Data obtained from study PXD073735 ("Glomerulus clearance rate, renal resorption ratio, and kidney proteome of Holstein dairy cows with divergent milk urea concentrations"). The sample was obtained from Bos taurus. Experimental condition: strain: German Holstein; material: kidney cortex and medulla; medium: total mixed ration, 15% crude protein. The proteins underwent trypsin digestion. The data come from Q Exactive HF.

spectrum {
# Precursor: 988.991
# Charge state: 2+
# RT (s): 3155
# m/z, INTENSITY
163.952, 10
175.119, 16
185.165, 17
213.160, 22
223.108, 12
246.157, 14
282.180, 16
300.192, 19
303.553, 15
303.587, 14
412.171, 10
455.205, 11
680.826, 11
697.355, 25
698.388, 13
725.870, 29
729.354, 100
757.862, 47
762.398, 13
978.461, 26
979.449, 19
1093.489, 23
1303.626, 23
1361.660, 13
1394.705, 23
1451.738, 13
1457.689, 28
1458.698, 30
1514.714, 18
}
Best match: VLSYGPGPLDTDM(+15.99)QQLAR, confident
Formula: C85H137N23O29S
Theoretical neutral mass: 1975.9673 Da
Cleavages seen: 11 of 17
Species: Bos taurus
Peak annotations:
mz,ion
729.354,y(13)^2
757.862,y(14)^2
1458.698,y(13) M+1
725.870,y(14)-CH4SO^2
1457.689,y(13)
978.461,y(8)
697.355,y(13)-CH4SO^2
1303.626,y(11)
1093.489,y(9)
213.160,b(2)
300.192,b(3)
1514.714,y(14)
185.165,a(2)
282.180,b(3)-H2O
175.119,y(1)
246.157,y(2)
762.398,y(6)
698.388,y(6)-CH4SO
680.826,y(12)^2